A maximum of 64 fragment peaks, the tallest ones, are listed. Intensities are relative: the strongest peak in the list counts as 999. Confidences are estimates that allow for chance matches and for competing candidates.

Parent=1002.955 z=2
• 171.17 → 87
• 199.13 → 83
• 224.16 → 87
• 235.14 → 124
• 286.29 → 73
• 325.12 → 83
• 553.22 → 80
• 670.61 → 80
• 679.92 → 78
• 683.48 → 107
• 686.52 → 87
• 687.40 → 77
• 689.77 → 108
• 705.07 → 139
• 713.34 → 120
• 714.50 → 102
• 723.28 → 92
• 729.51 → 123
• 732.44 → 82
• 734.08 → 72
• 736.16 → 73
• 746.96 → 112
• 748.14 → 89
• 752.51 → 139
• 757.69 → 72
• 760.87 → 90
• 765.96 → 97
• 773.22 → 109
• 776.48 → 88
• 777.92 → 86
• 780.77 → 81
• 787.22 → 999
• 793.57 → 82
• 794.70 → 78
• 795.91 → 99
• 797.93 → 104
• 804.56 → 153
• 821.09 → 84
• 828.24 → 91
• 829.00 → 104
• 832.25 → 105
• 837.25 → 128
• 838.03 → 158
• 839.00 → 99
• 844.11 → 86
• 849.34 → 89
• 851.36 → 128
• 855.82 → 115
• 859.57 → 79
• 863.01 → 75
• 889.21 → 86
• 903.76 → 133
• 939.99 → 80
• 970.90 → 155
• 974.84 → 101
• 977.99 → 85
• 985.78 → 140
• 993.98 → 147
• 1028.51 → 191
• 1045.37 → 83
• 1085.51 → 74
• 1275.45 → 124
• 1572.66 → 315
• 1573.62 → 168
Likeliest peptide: VVSM(+15.99)PC(+57.02)TSVFEAQDAGYK [very likely, 90%]
Modifications: oxidation on M4 and carbamidomethylation on C6 | Monoisotopic mass: 2003.8969 Da | Intensity explained: 31% | Cleavages seen: 6 of 17 | Residues the ladder does not order: P5-V9, F10-E11, A12-Q13, D14-K18
Assigned peaks:
• 171.17 → 87 "a2"
• 199.13 → 83 "b2"
• 224.16 → 87 "n/a"
• 235.14 → 124 "n/a"
• 286.29 → 73 "b3"
• 325.12 → 83 "n/a"
• 553.22 → 80 "y5"
• 670.61 → 80 "n/a"
• 679.92 → 78 "n/a"
• 683.48 → 107 "n/a"
• 686.52 → 87 "n/a"
• 687.40 → 77 "n/a"
• 689.77 → 108 "n/a"
• 705.07 → 139 "n/a"
• 713.34 → 120 "n/a"
• 714.50 → 102 "n/a"
• 723.28 → 92 "n/a"
• 729.51 → 123 "n/a"
• 732.44 → 82 "n/a"
• 734.08 → 72 "n/a"
• 736.16 → 73 "n/a"
• 746.96 → 112 "n/a"
• 748.14 → 89 "n/a"
• 752.51 → 139 "y7"
• 757.69 → 72 "n/a"
• 760.87 → 90 "n/a"
• 765.96 → 97 "n/a"
• 773.22 → 109 "b7-H2O"
• 776.48 → 88 "n/a"
• 777.92 → 86 "n/a"
• 780.77 → 81 "n/a"
• 787.22 → 999 "y14²⁺"
• 793.57 → 82 "n/a"
• 794.70 → 78 "n/a"
• 795.91 → 99 "n/a"
• 797.93 → 104 "n/a"
• 804.56 → 153 "n/a"
• 821.09 → 84 "n/a"
• 828.24 → 91 "n/a"
• 829.00 → 104 "n/a"
• 832.25 → 105 "n/a"
• 837.25 → 128 "n/a"
• 838.03 → 158 "n/a"
• 839.00 → 99 "n/a"
• 844.11 → 86 "n/a"
• 849.34 → 89 "n/a"
• 851.36 → 128 "n/a"
• 855.82 → 115 "n/a"
• 859.57 → 79 "n/a"
• 863.01 → 75 "n/a"
• 889.21 → 86 "n/a"
• 903.76 → 133 "n/a"
• 939.99 → 80 "n/a"
• 970.90 → 155 "n/a"
• 974.84 → 101 "n/a"
• 977.99 → 85 "n/a"
• 985.78 → 140 "n/a"
• 993.98 → 147 "precursor-H2O²⁺"
• 1028.51 → 191 "y9"
• 1045.37 → 83 "n/a"
• 1085.51 → 74 "n/a"
• 1275.45 → 124 "n/a"
• 1572.66 → 315 "y14"
• 1573.62 → 168 "y14 iso1"

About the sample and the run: The protease here was trypsin. MS2 spectra: HCD, acquired on Orbitrap Fusion. Fragment m/z values are accurate only to about 0.5.